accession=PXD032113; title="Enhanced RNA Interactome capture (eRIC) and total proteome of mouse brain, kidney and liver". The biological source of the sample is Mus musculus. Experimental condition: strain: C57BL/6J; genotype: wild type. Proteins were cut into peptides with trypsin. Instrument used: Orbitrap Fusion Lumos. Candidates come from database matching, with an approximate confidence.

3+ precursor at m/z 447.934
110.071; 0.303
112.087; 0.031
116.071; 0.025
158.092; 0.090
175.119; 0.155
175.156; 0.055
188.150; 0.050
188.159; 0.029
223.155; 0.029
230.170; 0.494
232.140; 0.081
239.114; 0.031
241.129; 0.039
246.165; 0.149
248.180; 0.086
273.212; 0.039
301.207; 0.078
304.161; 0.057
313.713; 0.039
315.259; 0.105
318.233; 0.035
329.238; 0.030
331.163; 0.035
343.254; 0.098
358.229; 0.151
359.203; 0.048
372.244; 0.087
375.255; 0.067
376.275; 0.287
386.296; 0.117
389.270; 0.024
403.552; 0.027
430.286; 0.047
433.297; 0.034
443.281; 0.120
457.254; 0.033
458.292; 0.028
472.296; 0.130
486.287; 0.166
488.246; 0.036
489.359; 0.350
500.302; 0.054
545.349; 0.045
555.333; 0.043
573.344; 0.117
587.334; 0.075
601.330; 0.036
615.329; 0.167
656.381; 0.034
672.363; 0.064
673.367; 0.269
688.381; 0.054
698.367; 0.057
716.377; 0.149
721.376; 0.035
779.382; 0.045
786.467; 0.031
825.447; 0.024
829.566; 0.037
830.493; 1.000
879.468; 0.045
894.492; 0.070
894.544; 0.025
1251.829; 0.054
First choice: (tmt)-QQETHLK(tmt), 0.99
Monoisotopic mass: 1340.7818 Da
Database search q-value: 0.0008
Neutral mass: 1340.780 Da
Stretches of unproven order: none
Assignments:
- immonium H, 110.07
- whole tag, 230.17
- y3++, 313.71
- b1, 358.23
- y1, 376.28
- a2, 458.29
- b2, 486.29
- y2, 489.36
- a3, 587.33
- b3, 615.33
- a4, 688.38
- b4-H2O, 698.37
- b4, 716.38